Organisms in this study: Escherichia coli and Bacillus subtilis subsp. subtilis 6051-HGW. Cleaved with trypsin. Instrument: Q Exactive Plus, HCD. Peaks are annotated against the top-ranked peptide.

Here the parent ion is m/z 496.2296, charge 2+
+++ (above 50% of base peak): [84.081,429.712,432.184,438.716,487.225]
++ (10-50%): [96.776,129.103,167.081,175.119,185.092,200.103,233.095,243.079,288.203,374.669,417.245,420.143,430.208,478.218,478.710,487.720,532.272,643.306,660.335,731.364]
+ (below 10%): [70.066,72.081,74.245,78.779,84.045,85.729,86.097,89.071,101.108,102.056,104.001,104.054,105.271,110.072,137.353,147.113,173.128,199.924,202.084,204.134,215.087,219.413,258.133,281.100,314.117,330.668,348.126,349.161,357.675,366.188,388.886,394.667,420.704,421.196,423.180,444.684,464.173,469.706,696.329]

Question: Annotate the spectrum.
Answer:
- y1, 175.119
- y2, 288.203
- y3, 417.245
- y4, 532.272
- y5, 660.335
- y5^2, 330.668
- y6, 731.364
- y6^2, 366.188
- y5-17, 643.306
- y6-17^2, 357.675
- b2-18, 243.079
- b3-18, 314.117
- a1, 102.056
- a2, 233.095
- precursor-18^2, 487.225
- precursor-17^2, 487.720
- Imm-E-18, 84.045
- Imm-L/I, 86.097
- Imm-M, 104.054

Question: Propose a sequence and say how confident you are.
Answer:
* EMAQDELR (high)

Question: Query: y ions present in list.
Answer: y1, y2, y3, y4, y5 and y6.

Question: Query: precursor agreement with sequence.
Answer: The calculated m/z equals 496.2293; accordingly, the error equals +0.6 ppm.

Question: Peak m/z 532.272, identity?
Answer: m/z 532.272 is labelled y4, which refers to the last 4 residues (DELR), charge 1+.

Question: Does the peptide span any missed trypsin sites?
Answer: None were missed.